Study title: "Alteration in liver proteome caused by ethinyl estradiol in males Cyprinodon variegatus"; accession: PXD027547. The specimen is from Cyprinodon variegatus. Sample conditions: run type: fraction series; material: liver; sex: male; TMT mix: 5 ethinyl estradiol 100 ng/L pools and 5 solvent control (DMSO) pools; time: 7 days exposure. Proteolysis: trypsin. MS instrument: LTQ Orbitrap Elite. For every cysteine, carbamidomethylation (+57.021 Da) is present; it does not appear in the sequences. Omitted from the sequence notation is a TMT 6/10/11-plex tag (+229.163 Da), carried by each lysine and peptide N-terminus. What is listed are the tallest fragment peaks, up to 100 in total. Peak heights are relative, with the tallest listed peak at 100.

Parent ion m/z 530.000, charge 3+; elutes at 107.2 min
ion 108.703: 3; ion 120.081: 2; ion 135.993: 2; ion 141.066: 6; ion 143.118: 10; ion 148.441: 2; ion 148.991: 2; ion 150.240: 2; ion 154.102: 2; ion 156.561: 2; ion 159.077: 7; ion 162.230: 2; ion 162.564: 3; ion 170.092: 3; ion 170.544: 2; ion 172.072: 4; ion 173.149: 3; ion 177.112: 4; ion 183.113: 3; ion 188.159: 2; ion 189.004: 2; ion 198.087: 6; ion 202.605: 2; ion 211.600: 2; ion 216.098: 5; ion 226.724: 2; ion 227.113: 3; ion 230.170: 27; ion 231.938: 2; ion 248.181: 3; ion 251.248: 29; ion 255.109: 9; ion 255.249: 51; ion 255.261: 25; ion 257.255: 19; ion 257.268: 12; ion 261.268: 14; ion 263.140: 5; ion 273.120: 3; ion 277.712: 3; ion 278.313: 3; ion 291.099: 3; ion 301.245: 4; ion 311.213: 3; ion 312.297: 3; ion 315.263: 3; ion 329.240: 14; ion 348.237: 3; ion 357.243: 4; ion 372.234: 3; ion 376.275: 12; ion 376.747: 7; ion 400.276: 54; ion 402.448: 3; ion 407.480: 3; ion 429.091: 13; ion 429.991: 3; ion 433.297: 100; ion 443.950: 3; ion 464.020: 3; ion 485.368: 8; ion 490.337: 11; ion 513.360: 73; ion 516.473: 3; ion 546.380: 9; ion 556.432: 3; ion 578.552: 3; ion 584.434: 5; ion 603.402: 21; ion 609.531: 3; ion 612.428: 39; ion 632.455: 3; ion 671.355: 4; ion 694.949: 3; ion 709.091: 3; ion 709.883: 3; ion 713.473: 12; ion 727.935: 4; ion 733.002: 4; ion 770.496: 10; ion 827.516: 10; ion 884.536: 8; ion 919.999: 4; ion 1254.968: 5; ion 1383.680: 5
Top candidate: VAIVTGGGTGIGK
Confidence: high, 99%
PTMs: only the fixed ones
Molecular formula: C65[13C]8H128N16[15N]2O20
Explained intensity: 56%
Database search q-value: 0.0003
Source protein: Peroxisomal trans-2-enoyl-CoA reductase (A0A3Q2E876)
Location: 16-28
Protein's organism: Cyprinodon variegatus
Neutral mass: 1586.978 Da
Peak assignments: 141.07 is internal TG-H2O, 159.08 is internal TG, 172.07 is internal GGG, 198.09 is internal TGG-H2O, 216.10 is internal TGG, 230.17 is whole tag, 273.12 is internal TGGG, 301.25 is a1, 329.24 is b1, 372.23 is y6-H2O++, 376.28 is y1, 400.28 is b2, 433.30 is y2, 485.37 is a3, 513.36 is b3, 546.38 is y3, 584.43 is a4, 603.40 is y4, 612.43 is b4, 713.47 is b5, 770.50 is b6, 827.52 is b7, 884.54 is b8